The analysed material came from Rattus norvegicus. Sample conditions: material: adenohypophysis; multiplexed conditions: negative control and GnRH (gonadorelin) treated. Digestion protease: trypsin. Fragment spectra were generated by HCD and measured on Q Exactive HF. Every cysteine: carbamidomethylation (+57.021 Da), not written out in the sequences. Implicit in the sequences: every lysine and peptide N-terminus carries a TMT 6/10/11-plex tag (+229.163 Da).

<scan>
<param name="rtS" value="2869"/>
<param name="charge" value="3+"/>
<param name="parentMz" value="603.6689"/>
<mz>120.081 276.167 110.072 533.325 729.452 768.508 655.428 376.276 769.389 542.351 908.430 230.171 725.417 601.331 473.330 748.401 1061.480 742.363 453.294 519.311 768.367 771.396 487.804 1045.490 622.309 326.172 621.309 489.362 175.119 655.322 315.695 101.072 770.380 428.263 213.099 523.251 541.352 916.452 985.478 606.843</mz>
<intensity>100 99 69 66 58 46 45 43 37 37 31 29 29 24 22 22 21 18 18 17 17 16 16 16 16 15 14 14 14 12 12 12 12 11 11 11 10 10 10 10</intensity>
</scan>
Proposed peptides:
* FGVPVIADGGIQNVGH | 35%
* none of these | 65%
Measured neutral mass: 1807.985 Da
Annotation: {"213.10": "y2", "533.33": "b3", "729.45": "b5", "101.07": "immonium Q", "110.07": "immonium H", "120.08": "immonium F", "230.17": "cleaved tag"}